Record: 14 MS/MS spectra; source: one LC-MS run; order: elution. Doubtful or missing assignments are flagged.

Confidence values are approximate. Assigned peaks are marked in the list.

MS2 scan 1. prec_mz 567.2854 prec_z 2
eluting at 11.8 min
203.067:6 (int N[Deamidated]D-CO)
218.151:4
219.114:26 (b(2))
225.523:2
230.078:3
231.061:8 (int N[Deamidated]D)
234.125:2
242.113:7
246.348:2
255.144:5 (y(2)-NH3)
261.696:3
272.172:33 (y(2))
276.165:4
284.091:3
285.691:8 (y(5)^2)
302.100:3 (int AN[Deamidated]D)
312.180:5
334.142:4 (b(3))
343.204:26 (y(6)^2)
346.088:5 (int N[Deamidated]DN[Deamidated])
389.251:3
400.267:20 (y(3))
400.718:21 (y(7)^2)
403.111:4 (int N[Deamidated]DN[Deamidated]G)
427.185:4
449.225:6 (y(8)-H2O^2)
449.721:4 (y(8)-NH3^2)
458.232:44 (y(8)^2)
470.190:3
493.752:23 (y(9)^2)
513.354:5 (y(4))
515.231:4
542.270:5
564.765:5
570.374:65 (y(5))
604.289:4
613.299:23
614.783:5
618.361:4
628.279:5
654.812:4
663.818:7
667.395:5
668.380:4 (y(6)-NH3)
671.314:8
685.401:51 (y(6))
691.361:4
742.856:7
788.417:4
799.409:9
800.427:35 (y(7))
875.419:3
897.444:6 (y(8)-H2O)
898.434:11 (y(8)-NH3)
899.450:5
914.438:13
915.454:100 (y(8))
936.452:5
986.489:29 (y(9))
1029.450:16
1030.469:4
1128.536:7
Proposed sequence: FAN[Deamidated]DN[Deamidated]GIKPR - firm
Mods: deamidation on N3 and deamidation on N5; Mass error: +4.4 ppm; Matched intensity: 73%; Bonds covered: 8 of 9; Source protein: Apolipophorin isoform X1 (LOC113521068, A0A6J1X726); Species: Galleria mellonella; Precursor neutral mass: 1132.556 Da

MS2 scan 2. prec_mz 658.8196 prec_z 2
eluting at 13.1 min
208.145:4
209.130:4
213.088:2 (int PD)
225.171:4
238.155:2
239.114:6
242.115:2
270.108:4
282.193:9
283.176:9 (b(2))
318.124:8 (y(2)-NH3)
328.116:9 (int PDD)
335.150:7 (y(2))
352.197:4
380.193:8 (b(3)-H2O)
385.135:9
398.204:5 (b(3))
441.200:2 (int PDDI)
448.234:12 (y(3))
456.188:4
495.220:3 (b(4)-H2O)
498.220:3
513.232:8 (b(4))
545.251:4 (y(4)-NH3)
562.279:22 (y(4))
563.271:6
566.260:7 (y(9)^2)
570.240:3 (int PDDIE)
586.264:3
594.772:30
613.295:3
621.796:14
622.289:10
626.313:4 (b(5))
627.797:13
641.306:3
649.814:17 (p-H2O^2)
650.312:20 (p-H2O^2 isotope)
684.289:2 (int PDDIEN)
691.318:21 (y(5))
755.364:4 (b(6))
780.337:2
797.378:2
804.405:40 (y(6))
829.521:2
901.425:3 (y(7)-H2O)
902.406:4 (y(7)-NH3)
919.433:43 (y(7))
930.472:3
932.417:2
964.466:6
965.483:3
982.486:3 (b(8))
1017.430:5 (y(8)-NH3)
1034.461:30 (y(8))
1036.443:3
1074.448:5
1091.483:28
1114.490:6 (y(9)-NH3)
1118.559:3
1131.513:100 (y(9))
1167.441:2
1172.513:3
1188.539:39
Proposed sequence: [Carbamidomethyl]-KPDDIENLC[Carbamidomethyl]R - tentative; or K[Carbamidomethyl]PDDIENLC[Carbamidomethyl]R - speculative
Precursor neutral mass: 1315.625 Da

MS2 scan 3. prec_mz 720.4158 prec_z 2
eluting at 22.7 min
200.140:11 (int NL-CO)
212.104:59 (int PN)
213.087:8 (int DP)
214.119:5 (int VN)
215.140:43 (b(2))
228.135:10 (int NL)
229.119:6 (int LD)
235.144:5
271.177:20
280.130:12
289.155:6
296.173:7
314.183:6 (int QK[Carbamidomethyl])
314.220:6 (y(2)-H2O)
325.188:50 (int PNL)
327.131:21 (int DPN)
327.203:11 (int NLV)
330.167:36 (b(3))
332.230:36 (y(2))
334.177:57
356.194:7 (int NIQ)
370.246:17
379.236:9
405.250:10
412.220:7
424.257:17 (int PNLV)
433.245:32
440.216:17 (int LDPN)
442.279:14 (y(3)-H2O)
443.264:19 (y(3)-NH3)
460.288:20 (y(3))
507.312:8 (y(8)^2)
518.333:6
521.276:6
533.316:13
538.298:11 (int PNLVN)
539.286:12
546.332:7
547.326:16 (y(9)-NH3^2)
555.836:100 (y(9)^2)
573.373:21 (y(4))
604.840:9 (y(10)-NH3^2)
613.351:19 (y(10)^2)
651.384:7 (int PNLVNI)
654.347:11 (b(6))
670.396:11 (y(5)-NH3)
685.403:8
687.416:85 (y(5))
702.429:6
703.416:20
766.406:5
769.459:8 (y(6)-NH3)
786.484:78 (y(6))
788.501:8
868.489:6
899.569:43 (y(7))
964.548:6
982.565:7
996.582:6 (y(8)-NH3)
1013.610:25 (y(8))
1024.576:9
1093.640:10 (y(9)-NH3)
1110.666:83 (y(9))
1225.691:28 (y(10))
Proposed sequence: TLDPNLVNIQK[Carbamidomethyl]K - fair; or TLDPNLVNIQKK[Carbamidomethyl] - speculative
Precursor neutral mass: 1438.817 Da

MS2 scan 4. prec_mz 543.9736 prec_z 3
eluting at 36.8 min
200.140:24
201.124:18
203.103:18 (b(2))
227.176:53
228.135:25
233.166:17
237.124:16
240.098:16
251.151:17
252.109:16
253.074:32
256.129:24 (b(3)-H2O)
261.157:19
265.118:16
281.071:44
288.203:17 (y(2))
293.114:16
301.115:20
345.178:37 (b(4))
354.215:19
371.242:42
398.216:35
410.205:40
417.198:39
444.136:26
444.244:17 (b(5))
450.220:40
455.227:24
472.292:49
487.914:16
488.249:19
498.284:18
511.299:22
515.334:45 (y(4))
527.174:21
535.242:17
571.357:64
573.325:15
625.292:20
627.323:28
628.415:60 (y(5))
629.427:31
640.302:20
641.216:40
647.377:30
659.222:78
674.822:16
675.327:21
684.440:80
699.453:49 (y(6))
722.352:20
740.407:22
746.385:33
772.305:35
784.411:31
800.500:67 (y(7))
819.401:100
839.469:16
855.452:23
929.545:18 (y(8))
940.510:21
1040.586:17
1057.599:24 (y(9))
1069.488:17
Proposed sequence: TTAAVQQETALNIIR via the M+1 peak - firm
Mods: none; Matched intensity: 20%; Bonds covered: 10 of 14; Source protein: Alpha-N-acetylglucosaminidase (LOC113522226, A0A6J1X2U4); Species: Galleria mellonella; Precursor neutral mass: 1628.899 Da (M+1 peak)

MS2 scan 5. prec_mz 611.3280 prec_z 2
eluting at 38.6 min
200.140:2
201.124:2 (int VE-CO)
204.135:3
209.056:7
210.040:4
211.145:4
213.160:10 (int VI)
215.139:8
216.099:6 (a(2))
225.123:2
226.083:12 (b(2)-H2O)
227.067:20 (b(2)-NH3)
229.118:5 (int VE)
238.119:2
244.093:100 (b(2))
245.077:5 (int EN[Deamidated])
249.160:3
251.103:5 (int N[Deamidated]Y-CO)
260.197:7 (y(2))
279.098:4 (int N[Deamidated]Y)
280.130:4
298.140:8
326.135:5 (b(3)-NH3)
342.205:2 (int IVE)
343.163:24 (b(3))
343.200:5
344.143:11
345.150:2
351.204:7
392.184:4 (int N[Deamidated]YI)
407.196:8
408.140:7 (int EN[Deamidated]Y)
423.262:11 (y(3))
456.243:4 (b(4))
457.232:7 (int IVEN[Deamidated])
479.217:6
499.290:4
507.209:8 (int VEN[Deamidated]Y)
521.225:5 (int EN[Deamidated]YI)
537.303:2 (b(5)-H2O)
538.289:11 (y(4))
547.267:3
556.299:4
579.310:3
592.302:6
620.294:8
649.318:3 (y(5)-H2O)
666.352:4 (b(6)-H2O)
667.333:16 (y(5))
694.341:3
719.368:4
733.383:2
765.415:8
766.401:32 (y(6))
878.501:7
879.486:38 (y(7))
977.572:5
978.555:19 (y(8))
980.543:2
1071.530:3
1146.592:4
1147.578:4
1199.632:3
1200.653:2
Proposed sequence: DQVIVEN[Deamidated]YIK - good
Mods: deamidation on N7; Mass error: +10.3 ppm; Matched intensity: 70%; Bonds covered: 7 of 9; Precursor neutral mass: 1220.641 Da

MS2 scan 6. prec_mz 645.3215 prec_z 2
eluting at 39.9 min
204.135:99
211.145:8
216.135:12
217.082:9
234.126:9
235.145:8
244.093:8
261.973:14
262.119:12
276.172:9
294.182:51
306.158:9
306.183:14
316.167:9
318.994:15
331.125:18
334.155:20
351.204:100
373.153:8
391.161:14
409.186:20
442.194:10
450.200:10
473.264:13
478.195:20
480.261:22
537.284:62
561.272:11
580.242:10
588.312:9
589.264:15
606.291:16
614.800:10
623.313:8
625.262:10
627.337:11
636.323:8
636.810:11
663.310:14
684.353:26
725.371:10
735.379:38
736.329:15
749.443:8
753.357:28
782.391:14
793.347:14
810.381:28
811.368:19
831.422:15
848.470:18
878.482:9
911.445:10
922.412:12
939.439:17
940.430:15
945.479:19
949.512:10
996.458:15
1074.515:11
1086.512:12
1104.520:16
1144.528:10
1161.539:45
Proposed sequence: no reliable match
Precursor neutral mass: 1288.628 Da

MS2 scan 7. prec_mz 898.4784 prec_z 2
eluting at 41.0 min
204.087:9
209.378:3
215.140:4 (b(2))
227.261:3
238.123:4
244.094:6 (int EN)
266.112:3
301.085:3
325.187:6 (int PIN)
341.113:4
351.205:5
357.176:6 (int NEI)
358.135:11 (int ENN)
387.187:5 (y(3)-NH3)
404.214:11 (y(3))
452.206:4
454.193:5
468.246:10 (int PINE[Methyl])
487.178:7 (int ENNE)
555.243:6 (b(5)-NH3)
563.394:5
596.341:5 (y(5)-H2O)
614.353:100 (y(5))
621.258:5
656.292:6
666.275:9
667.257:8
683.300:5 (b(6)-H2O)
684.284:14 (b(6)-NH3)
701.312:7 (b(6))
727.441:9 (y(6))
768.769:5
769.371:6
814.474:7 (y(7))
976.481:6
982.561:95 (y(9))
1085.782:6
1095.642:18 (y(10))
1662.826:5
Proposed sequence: LTENNEIPASIPINE[Methyl]K - tentative
Precursor neutral mass: 1794.942 Da

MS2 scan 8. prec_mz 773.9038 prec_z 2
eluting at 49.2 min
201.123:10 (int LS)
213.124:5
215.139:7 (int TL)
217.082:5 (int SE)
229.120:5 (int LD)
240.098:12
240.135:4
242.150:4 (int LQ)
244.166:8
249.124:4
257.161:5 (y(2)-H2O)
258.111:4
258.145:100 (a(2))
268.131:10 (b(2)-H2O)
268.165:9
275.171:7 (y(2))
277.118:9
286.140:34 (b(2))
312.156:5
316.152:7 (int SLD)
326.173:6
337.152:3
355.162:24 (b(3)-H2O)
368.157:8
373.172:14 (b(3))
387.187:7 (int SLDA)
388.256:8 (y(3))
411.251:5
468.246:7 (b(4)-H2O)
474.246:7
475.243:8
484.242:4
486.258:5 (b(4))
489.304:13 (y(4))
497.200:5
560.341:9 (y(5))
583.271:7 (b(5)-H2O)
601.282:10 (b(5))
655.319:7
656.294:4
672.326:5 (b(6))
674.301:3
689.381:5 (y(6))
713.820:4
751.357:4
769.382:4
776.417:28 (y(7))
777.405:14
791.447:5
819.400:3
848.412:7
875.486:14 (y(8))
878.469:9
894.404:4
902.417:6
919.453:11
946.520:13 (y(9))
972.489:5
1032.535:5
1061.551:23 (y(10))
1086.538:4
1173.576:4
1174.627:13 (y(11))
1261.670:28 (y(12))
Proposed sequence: [Carbamidomethyl]-DLSLDAVSEATLQK - tentative; or D[Carbamidomethyl]LSLDAVSEATLQK - speculative
Precursor neutral mass: 1545.793 Da

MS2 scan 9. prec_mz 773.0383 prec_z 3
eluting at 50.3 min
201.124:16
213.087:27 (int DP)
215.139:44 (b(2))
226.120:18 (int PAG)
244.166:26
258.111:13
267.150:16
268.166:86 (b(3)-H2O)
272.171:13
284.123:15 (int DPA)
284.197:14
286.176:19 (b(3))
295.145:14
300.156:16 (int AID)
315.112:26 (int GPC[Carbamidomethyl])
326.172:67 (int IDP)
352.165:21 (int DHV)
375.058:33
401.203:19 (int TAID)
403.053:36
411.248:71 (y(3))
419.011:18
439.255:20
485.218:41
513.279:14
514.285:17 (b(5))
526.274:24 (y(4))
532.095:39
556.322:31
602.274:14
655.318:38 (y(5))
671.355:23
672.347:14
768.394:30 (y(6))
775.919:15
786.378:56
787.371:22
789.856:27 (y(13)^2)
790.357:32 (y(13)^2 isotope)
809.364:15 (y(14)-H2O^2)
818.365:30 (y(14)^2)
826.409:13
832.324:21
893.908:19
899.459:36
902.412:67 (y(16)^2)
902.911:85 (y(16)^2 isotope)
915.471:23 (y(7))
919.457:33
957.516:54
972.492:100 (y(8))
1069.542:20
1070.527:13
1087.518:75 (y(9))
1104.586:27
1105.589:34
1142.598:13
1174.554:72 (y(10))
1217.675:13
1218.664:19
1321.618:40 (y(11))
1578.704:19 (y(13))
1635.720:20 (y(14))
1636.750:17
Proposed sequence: ITAIDPAGPC[Carbamidomethyl]FSN[Deamidated]GFIEDHVR - firm
Mods: carbamidomethylation on C10 and deamidation on N13; Mass error: +3.7 ppm; Matched intensity: 58%; Bonds covered: 14 of 20; Source protein: Pancreatic triacylglycerol lipase-like (LOC113512164, A0A6J1WDS4); Species: Galleria mellonella; Precursor neutral mass: 2316.093 Da

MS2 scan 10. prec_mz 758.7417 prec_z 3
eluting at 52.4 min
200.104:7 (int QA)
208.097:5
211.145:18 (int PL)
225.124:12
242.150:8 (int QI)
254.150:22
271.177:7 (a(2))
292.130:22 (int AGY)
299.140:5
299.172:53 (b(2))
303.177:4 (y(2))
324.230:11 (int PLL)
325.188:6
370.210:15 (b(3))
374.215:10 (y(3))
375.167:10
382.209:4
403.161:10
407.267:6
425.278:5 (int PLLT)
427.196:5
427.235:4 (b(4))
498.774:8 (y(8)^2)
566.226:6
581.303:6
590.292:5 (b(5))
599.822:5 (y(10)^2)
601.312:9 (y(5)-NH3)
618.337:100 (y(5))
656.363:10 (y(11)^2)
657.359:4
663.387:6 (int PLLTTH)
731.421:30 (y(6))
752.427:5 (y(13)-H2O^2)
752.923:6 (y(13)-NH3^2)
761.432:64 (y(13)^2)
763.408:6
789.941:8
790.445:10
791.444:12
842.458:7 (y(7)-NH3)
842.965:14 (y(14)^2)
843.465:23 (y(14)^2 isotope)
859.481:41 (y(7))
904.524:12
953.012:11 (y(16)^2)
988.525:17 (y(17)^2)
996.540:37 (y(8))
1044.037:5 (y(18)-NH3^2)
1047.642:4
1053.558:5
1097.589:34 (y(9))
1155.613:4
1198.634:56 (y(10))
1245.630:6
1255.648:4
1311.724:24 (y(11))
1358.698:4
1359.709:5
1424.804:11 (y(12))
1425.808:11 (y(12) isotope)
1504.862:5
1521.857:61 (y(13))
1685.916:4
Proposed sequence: [Carbamidomethyl]-LQAGYYPLLTTHQIPFAQR - fair
Precursor neutral mass: 2273.203 Da

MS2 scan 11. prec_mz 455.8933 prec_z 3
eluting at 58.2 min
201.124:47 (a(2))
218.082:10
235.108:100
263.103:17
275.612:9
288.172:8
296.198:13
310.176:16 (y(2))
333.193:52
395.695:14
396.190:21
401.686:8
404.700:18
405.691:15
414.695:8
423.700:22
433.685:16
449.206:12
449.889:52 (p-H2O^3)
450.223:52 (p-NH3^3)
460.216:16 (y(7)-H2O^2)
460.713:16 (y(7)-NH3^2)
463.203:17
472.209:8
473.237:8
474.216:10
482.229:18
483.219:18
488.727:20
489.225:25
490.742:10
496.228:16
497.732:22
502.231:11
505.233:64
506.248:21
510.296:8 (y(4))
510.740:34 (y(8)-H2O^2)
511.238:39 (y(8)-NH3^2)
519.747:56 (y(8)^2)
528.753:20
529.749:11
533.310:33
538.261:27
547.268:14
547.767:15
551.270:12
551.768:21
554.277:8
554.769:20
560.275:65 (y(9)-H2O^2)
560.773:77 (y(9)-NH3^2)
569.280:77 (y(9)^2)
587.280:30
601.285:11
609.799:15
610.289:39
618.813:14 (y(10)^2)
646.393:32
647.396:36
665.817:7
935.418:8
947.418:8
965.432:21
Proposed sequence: EVVTEFLSLYK, carrying a calcium ion in place of two protons (+37.947 Da) at an undetermined site - good
Precursor neutral mass: 1364.658 Da

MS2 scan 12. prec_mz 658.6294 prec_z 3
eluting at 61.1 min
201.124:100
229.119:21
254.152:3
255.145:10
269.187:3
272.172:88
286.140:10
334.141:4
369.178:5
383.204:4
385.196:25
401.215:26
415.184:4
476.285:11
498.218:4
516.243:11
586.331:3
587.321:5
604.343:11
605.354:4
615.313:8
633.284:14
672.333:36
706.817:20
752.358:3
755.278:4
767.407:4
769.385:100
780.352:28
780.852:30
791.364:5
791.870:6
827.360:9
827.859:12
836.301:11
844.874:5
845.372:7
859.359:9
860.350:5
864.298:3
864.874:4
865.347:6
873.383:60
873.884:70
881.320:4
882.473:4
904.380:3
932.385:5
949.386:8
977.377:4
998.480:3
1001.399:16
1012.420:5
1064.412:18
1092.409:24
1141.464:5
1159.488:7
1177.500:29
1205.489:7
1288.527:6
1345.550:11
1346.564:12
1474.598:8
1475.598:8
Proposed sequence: unidentified
Precursor neutral mass: 1972.866 Da

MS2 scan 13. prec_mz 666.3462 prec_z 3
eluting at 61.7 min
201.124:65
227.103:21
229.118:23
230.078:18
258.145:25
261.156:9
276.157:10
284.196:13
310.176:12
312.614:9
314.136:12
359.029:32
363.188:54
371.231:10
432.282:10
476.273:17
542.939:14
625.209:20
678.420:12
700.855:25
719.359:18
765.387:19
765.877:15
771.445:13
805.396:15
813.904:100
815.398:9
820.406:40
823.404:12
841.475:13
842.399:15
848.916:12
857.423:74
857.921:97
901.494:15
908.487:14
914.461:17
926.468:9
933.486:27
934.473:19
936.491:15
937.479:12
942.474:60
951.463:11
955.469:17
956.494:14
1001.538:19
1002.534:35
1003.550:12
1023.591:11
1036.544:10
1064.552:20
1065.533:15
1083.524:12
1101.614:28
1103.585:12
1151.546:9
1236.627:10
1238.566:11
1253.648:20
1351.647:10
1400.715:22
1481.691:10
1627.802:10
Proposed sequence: unknown
Precursor neutral mass: 1996.017 Da

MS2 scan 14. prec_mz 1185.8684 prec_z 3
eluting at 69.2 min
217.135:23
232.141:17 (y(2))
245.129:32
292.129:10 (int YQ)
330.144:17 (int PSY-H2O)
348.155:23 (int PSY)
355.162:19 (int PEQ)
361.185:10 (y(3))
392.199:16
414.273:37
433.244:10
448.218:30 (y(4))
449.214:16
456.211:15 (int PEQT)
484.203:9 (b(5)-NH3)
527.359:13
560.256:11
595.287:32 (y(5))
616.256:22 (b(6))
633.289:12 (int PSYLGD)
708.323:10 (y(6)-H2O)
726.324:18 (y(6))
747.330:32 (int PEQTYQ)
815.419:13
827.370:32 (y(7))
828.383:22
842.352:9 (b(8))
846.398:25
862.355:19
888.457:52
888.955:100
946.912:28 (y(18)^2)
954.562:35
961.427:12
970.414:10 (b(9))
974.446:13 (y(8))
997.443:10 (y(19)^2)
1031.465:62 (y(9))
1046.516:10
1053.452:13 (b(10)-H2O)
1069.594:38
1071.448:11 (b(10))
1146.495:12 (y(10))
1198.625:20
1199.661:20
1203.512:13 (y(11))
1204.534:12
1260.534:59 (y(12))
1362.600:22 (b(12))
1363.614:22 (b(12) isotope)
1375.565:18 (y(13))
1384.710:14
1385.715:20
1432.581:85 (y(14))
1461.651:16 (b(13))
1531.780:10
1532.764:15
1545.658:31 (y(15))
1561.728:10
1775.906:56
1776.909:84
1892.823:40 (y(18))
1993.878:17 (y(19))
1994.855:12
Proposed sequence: N[Deamidated]GTNLDPEQTYQVVTPSYLGDGGDGFTMFSEGR via the M+2 peak - fair; or NGTN[Deamidated]LDPEQTYQVVTPSYLGDGGDGFTMFSEGR via the M+2 peak - speculative
Source protein: apyrase (Apl, A0A3G1T1Q5); Species: Galleria mellonella; Precursor neutral mass: 3554.583 Da (M+2 peak)

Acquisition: The sample was obtained from Galleria mellonella. Sample conditions: material: saliva; time: larva; medium: beeswax. For digestion, trypsin was used. The peptides were measured on Q Exactive HF.